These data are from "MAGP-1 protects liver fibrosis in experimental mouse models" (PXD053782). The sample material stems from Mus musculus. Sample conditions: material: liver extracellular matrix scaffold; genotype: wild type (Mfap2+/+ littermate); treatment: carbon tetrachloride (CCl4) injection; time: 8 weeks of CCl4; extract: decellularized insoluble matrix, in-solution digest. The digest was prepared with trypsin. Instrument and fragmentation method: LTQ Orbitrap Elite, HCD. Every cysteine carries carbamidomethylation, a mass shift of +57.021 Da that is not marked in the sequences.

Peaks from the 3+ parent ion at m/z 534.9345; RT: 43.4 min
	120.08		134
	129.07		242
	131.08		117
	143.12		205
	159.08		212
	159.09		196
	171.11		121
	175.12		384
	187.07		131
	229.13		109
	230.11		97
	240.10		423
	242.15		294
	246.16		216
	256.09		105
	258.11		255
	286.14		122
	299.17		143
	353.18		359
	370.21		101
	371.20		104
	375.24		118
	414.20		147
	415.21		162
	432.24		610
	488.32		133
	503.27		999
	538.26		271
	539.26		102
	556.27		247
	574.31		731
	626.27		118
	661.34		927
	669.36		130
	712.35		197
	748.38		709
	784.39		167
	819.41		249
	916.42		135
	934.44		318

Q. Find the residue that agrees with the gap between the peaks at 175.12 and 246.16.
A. The peaks are 71.04 apart, matching alanine (A) with residue mass 71.04.

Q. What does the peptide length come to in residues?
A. Residues: 15.

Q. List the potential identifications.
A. EQLQGIN(+0.98)ASSAAWAR - high, 99%

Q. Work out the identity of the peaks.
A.
- y4, 503.27
- y6, 661.34
- y5, 574.31
- y7, 748.38
- y3, 432.24
- b2-H2O, 240.10
- y1, 175.12
- b3-H2O, 353.18
- y9, 934.44
- int QL, 242.15
- b5-H2O, 538.26
- b2, 258.11
- y8, 819.41
- b5, 556.27
- y2, 246.16
- int AS, 159.08
- int GI-CO, 143.12
- W immonium, 159.09
- b7, 784.39
- y3-NH3, 415.21
- int QGIN(+0.98), 414.20
- int LQG, 299.17
- y9-H2O, 916.42
- int N(+0.98)A, 187.07
- b6, 669.36
- int GIN(+0.98), 286.14
- int GI, 171.11
- int AS-CO, 131.08
- y2-NH3, 229.13
- b3, 371.20
- int QLQ, 370.21
- a2, 230.11

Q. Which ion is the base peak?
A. Identity of m/z 503.27: y4 - the last 4 residues (AWAR), charge 1+.

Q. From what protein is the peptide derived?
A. Laminin subunit alpha-5 (Lama5, Q61001), residues 2192 to 2206 (shared; other genes: 1).